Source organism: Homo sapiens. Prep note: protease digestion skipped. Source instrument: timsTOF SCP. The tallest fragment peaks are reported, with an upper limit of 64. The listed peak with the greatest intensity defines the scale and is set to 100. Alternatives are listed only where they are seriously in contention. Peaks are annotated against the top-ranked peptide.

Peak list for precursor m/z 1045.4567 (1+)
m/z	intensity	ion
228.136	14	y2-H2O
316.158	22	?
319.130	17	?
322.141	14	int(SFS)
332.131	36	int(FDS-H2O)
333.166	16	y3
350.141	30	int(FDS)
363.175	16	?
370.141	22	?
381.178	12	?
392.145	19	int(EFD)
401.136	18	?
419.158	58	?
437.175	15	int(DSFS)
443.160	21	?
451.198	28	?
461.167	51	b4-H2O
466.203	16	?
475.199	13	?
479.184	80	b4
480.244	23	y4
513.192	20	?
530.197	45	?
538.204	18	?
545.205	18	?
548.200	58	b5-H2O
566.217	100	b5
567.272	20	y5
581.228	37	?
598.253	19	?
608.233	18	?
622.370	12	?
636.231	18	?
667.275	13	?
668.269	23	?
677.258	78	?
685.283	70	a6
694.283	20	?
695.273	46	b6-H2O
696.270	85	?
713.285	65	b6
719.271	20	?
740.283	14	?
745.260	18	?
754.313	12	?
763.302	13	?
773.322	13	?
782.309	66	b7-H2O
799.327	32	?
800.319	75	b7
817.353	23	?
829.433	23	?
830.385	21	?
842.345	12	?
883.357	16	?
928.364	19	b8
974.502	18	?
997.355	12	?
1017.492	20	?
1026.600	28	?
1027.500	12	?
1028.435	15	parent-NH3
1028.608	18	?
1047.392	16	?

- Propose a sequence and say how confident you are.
  SEFDSFSQV (0.99)

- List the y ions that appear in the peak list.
  y3, y4 and y5.